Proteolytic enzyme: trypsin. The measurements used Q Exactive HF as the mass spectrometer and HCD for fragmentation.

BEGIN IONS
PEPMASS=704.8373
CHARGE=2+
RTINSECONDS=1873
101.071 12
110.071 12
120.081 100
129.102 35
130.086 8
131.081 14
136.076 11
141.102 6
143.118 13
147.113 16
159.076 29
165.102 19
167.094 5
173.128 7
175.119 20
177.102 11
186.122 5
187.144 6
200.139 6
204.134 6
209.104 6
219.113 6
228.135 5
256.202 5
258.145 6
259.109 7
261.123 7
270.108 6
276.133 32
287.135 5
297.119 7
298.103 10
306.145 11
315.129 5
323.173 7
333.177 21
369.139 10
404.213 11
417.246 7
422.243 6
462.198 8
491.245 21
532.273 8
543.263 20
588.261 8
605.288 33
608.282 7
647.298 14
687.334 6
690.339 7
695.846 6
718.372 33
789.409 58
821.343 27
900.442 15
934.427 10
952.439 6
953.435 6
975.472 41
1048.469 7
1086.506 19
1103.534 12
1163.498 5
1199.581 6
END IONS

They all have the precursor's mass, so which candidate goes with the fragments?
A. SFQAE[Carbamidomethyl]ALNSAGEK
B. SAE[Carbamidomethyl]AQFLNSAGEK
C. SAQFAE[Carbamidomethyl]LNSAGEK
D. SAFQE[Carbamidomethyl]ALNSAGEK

D: SAFQE[Carbamidomethyl]ALNSAGEK.

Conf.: fairly confident
Marked peaks: 101.071 [imm Q]; 120.081 [imm F]; 129.102 [y1-18]; 130.086 [y1-17]; 131.081 [a2]; 147.113 [y1]; 159.076 [b2]; 200.139 [int. LN-28]; 219.113 [int. AF]; 228.135 [int. LN]; 258.145 [y2-18]; 276.133 [int. FQ]; 287.135 [int. QE[Carbamidomethyl]-28]; 297.119 [int. QE[Carbamidomethyl]-18]; 306.145 [b3]; 315.129 [int. QE[Carbamidomethyl]]; 333.177 [y3]; 404.213 [y4]; 462.198 [int. FQE[Carbamidomethyl]]; 491.245 [y5]; 543.263 [y10-18^2]; 588.261 [y6-17]; 605.288 [y6]; 718.372 [y7]; 789.409 [y8]; 975.472 [y9]; 1086.506 [y10-17]; 1103.534 [y10]